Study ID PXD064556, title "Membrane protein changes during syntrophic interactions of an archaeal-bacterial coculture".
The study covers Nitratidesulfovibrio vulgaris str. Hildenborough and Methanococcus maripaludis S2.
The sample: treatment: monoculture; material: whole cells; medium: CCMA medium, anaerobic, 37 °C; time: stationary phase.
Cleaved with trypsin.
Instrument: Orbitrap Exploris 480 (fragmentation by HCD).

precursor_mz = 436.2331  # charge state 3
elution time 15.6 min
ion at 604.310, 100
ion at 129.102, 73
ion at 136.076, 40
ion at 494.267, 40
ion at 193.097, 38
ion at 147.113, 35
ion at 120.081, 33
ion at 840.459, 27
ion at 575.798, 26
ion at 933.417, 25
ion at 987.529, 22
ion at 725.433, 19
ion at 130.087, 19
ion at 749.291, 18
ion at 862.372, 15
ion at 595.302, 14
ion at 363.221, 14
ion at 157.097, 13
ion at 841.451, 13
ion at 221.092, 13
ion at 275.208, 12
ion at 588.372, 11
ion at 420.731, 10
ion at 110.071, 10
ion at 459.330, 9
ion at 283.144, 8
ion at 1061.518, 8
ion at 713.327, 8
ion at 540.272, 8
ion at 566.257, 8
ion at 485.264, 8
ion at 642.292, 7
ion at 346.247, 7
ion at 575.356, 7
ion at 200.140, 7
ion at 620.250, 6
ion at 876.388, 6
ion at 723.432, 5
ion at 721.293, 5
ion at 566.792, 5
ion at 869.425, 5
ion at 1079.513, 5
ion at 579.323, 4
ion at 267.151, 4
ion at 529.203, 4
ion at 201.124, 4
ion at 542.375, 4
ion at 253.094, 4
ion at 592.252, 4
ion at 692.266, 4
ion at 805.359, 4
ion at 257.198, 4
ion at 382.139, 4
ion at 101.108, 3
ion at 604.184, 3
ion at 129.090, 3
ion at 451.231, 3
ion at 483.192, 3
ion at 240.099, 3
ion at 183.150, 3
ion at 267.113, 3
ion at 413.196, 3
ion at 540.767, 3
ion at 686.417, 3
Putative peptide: VGYFDHELAKK [99%]
PTMs: none; Chemical formula: C61H91N15O17; Explained intensity: 75%; Cleavages seen: 10 of 10; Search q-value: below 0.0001; From protein: Adenylosuccinate synthetase (purA, Q6LXC0)
Explained peaks: 101.11 (K immonium), 110.07 (H immonium), 120.08 (F immonium), 129.10 (a2), 130.09 (y1-NH3), 136.08 (Y immonium), 147.11 (y1), 157.10 (b2), 193.10 (GY-CO internal), 200.14 (AK internal), 221.09 (GY internal), 253.09 (DH internal), 257.20 (y2-H2O), 275.21 (y2), 346.25 (y3), 363.22 (y6 2+), 382.14 (DHE internal), 420.73 (y7 2+), 451.23 (HELA internal), 459.33 (y4), 483.19 (GYFD internal), 485.26 (y8-H2O 2+), 494.27 (y8 2+), 529.20 (FDHE internal), 566.79 (y9-H2O 2+), 575.80 (y9 2+), 588.37 (y5), 595.30 (y10-H2O 2+), 604.31 (y10 2+), 725.43 (y6), 840.46 (y7), 987.53 (y8)